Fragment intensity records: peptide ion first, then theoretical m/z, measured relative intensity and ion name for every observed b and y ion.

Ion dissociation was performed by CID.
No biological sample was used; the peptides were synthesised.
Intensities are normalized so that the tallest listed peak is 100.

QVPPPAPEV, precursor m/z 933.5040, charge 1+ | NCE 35
512.271 : 2 y5
590.330 : 2 b6
609.324 : 3 y6
706.377 : 100 y7
816.425 : 3 b8

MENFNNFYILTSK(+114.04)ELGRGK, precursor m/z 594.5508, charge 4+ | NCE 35
261.090 : 6 b2
330.195 : 3 y6^2
360.235 : 2 y3
363.872 : 1 y9^3
375.133 : 9 b3
401.567 : 4 y10^3
417.257 : 6 y4
439.261 : 9 y11^3
451.264 : 2 y7^2
493.616 : 20 y12^3
494.780 : 10 y8^2
522.202 : 9 b4
530.341 : 15 y5
542.638 : 9 y13^3
545.304 : 30 y9^2
601.846 : 17 y10^2
618.667 : 2 y15^3
636.245 : 6 b5
658.388 : 74 y11^2
659.383 : 51 y6
667.690 : 5 y16^3
705.704 : 23 y17^3
724.690 : 5 b17^3
739.920 : 100 y12^2
743.697 : 8 b18^3
748.718 : 11 y18^3
750.288 : 30 b6
813.454 : 16 y13^2
870.476 : 6 y14^2
897.356 : 17 b7
927.497 : 6 y15^2
988.553 : 2 y8
1001.031 : 1 y16^2
1008.480 : 3 b16^2
1060.419 : 5 b8
1173.503 : 2 b9

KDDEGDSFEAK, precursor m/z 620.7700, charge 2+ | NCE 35
218.150 : 38 y2
244.129 : 9 b2
347.193 : 4 y3
359.156 : 20 b3
374.143 : 2 b7^2
377.174 : 1 y7^2
488.199 : 8 b4
494.261 : 6 y4
499.209 : 9 y9^2
512.199 : 4 b9^2
545.220 : 7 b5
547.717 : 5 b10^2
556.723 : 4 y10^2
581.293 : 75 y5
660.247 : 46 b6
696.320 : 7 y6
747.279 : 7 b7
753.341 : 39 y7
882.384 : 46 y8
894.348 : 8 b8
997.411 : 35 y9
1023.390 : 87 b9
1094.427 : 35 b10
1112.438 : 100 y10

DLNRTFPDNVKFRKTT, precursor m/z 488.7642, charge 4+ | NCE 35
229.118 : 2 b2
300.659 : 2 b5^2
343.161 : 1 b3
374.193 : 11 b6^2
402.559 : 23 y10^3
480.233 : 4 b8^2
497.296 : 3 y8^2
499.262 : 2 b4
537.254 : 1 b9^2
554.809 : 2 y9^2
575.313 : 45 y14^3
600.310 : 4 b5
603.336 : 100 y10^2
676.870 : 4 y11^2
727.394 : 1 y12^2
747.378 : 5 b6

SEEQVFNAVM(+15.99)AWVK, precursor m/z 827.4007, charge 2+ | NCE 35
246.181 : 5 y2
346.124 : 4 b3
432.261 : 17 y3
474.183 : 7 b4
503.298 : 20 y4
573.251 : 25 b5
650.333 : 31 y5
654.842 : 3 y11^2
719.363 : 10 y12^2
720.320 : 18 b6
749.401 : 28 y6
820.439 : 10 y7
905.400 : 16 b8
934.482 : 49 y8
1004.468 : 14 b9
1081.550 : 100 y9
1151.504 : 15 b10
1180.618 : 23 y10
1222.541 : 15 b11
1308.677 : 5 y11
1408.620 : 19 b12
1507.689 : 20 b13

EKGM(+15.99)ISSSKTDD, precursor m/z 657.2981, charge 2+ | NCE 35
462.202 : 5 b4
533.266 : 11 b10^2
565.246 : 16 y5
592.777 : 100 y11^2
852.395 : 42 y8
1056.451 : 58 y10

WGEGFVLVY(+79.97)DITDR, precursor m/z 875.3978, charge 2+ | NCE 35
290.146 : 2 y2
373.151 : 4 b3
391.194 : 6 y3
430.172 : 2 b4
504.278 : 7 y4
537.747 : 2 y8^2
577.241 : 7 b5
587.281 : 1 y9^2
619.305 : 8 y5
660.815 : 3 y10^2
676.309 : 21 b6
753.847 : 5 y12^2
782.358 : 3 y13^2
789.393 : 14 b7
862.334 : 46 y6
888.461 : 7 b8
961.403 : 49 y7
1074.487 : 100 y8
1131.491 : 4 b9
1173.555 : 45 y9
1246.518 : 5 b10
1320.624 : 7 y10
1359.602 : 5 b11
1377.645 : 14 y11
1460.650 : 2 b12
1506.688 : 4 y12
1563.709 : 1 y13
1575.677 : 3 b13

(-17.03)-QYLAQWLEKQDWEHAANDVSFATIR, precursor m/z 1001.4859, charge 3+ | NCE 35
388.187 : 35 b3
389.251 : 10 y3
454.745 : 1 y8^2
459.224 : 24 b4
460.288 : 11 y4
511.767 : 1 y9^2
572.295 : 2 b9^2
587.282 : 17 b5
607.356 : 9 y5
636.325 : 1 b10^2
651.333 : 45 y12^2
693.838 : 2 b11^2
694.388 : 30 y6
715.855 : 6 y13^2
773.362 : 60 b6
786.878 : 1 b12^2
793.457 : 62 y7
808.894 : 25 y14^2
851.399 : 2 b13^2
866.408 : 22 y15^2
886.446 : 16 b7
908.484 : 25 y8
919.928 : 77 b14^2
930.437 : 15 y16^2
955.447 : 49 b15^2
990.966 : 7 b16^2
994.485 : 3 y17^2
1015.488 : 5 b8
1022.527 : 53 y9
1047.987 : 19 b17^2
1059.006 : 18 y18^2
1093.564 : 100 y10
1105.500 : 48 b18^2
1115.548 : 52 y19^2
1143.583 : 1 b9
1155.035 : 4 b19^2
1164.601 : 78 y11
1198.551 : 4 b20^2
1208.588 : 70 y20^2
1271.642 : 5 b10
1272.617 : 15 y21^2
1301.660 : 24 y12
1308.135 : 8 y22^2
1358.127 : 1 b23^2
1364.677 : 1 y23^2
1386.669 : 37 b11
1414.669 : 2 b24^2
1430.702 : 6 y13
1572.748 : 2 b12
1616.782 : 6 y14
1701.791 : 12 b13
1731.808 : 1 y15
1859.867 : 1 y16

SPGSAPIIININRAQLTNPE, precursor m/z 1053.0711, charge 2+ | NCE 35
359.156 : 4 y3
400.183 : 4 b5
460.204 : 2 y4
573.288 : 3 y5
610.320 : 6 b7
667.383 : 1 b13^2
701.346 : 3 y6
723.404 : 8 b8
766.931 : 4 b15^2
772.384 : 3 y7
823.473 : 8 b16^2
836.488 : 7 b9
853.483 : 12 y15^2
873.997 : 11 b17^2
889.002 : 3 y16^2
928.485 : 5 y8
931.018 : 100 b18^2
932.518 : 25 y17^2
950.531 : 6 b10
961.029 : 5 y18^2
979.545 : 13 b19^2
1009.555 : 5 y19^2
1042.528 : 6 y9
1063.615 : 2 b11
1155.612 : 15 y10
1177.658 : 2 b12
1269.655 : 25 y11
1333.759 : 5 b13
1382.739 : 22 y12
1404.796 : 8 b14
1495.823 : 13 y13
1532.854 : 12 b15
1608.907 : 1 y14
1645.938 : 10 b16
1705.960 : 20 y15
1746.986 : 8 b17
1776.997 : 2 y16
1861.029 : 7 b18

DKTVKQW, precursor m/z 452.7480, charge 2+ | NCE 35
205.097 : 24 y1
333.156 : 8 y2
350.703 : 3 b6^2
395.235 : 2 y6^2
444.245 : 100 b4
572.340 : 21 b5
700.399 : 49 b6

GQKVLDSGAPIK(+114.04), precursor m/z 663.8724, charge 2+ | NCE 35
261.156 : 29 y1
314.182 : 2 b3
374.240 : 4 y2
413.251 : 10 b4
471.293 : 100 y3
526.335 : 15 b5
542.330 : 9 y4
571.332 : 8 y10^2
599.351 : 10 y5
635.362 : 5 y11^2
641.362 : 25 b6
686.383 : 22 y6
728.394 : 5 b7
785.415 : 4 b8
801.410 : 21 y7
856.452 : 65 b9
914.494 : 13 y8
953.505 : 2 b10
1013.563 : 12 y9
1066.589 : 36 b11
1141.658 : 4 y10

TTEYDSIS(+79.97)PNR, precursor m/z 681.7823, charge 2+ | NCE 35
203.103 : 6 b2
289.162 : 10 y2
332.145 : 10 b3
333.652 : 2 y5^2
377.168 : 3 y6^2
386.215 : 35 y3
434.682 : 3 y7^2
495.209 : 15 b4
516.213 : 3 y8^2
553.213 : 100 y4
580.735 : 18 y9^2
610.235 : 30 b5
631.258 : 9 y10^2
666.297 : 16 y5
697.268 : 3 b6
753.329 : 36 y6
810.352 : 19 b7
868.356 : 47 y7
977.350 : 3 b8
1031.419 : 48 y8
1160.462 : 21 y9
1188.446 : 3 b10

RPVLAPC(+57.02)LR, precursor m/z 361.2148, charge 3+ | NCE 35
175.119 : 3 y1
233.660 : 3 b4^2
254.161 : 3 b2
269.179 : 91 b5^2
273.147 : 100 y4^2
288.203 : 2 y2
308.665 : 18 y5^2
317.705 : 3 b6^2
353.230 : 7 b3
397.721 : 2 b7^2
414.742 : 5 y7^2
448.234 : 6 y3
466.314 : 40 b4
537.351 : 62 b5
545.286 : 81 y4
616.324 : 5 y5